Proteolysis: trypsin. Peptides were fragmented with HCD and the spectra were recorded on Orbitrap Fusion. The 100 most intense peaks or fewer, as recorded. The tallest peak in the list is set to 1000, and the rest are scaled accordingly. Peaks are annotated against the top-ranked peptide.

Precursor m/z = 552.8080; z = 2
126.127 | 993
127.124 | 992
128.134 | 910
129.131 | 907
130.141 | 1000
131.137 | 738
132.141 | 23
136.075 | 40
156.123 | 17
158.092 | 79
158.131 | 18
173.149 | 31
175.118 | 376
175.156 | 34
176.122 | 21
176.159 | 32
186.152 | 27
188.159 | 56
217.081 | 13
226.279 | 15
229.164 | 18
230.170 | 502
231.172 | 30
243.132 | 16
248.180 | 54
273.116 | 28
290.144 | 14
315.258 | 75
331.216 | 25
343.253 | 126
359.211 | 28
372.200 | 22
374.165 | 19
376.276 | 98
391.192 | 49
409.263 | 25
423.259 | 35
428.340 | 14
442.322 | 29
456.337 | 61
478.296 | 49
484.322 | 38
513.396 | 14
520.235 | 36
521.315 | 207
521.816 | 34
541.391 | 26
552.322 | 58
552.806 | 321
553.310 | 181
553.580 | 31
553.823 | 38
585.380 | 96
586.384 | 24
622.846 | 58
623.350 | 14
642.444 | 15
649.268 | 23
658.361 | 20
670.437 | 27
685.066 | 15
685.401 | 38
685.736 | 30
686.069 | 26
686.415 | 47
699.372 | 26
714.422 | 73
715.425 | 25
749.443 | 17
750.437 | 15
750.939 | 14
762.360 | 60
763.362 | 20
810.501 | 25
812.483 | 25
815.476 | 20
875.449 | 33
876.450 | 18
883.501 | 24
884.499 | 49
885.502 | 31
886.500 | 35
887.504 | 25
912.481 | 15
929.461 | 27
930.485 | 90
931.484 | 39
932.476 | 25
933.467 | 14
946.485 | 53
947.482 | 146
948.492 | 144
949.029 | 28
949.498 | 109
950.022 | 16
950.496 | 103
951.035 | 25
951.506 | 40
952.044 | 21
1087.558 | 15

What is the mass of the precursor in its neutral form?
Take the m/z, subtract 1.00728, multiply what remains by 2, and you get 1103.601 Da.

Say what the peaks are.
  175.118 y1 +R
  290.144 y2 +D
  391.192 y3 +T
  520.235 y4 +E
  762.360 y6 +IE
  343.253 b1 +[TMT6plex]-L
  456.337 b2 +I
  585.380 b3 +E
  714.422 b4 +E
  815.476 b5 +T
  158.092 y1-NH3
  273.116 y2-NH3
  374.165 y3-NH3
  912.481 b6-H2O
  315.258 a1
  428.340 a2
  552.806 precursor++
  230.170 cleaved tag
  126.127 reporter
  127.124 reporter
  128.134 reporter
  129.131 reporter
  130.141 reporter
  131.137 reporter
  132.141 reporter M+1
  176.122 y1 M+1
  231.172 cleaved tag M+1
  553.310 precursor++ M+1
  586.384 b3 M+1
  715.425 b4 M+1
  763.362 y6 M+1

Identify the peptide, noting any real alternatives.
[TMT6plex]-LIEETDR
Conf.: confident, 99%